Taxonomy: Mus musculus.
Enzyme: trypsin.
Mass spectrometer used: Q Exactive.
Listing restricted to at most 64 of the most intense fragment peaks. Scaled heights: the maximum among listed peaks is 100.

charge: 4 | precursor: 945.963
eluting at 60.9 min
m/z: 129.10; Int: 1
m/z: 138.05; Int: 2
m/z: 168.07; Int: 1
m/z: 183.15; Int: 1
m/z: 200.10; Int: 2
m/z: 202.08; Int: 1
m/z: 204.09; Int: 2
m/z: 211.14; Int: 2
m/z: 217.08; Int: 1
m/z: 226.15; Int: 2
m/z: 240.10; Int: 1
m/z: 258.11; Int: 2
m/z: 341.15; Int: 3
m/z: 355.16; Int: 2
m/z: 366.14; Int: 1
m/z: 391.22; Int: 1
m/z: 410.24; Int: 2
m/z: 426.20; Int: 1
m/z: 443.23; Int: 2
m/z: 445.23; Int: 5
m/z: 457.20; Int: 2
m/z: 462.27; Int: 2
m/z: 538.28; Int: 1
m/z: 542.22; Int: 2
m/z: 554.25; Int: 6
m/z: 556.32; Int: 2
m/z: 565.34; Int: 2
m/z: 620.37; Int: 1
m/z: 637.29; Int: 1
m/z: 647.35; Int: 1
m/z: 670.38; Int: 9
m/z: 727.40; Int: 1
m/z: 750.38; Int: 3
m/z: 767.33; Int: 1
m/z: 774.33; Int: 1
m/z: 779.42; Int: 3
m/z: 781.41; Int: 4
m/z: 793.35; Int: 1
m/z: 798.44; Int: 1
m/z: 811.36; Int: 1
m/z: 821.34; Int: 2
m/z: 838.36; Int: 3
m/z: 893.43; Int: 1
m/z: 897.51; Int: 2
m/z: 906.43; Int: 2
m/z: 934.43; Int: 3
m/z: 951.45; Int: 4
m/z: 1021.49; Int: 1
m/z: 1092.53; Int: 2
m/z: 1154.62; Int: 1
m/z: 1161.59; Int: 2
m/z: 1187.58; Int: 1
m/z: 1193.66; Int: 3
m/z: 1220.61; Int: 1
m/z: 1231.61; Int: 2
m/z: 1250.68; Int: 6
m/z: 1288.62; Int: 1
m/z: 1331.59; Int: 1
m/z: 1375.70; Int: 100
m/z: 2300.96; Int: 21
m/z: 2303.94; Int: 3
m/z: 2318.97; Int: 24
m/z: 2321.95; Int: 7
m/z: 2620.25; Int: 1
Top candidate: [Carbamidomethyl]-GSPDQPQALPLPEQAQEQAQEQAQEQVQPKPLES - 0.30
Neutral mass: 3779.823 Da
Peak assignments: 202.08 = b2 | 217.08 = y2-H2O | 445.23 = y4 | 542.22 = b5 | 670.38 = y6 | 767.33 = b7 | 781.41 = y7-NH3 | 798.44 = y7 | 821.34 = b8-NH3 | 838.36 = b8 | 897.51 = y8 | 934.43 = b9-NH3 | 951.45 = b9 | 1154.62 = y10 | 1161.59 = b11 | 2620.25 = y23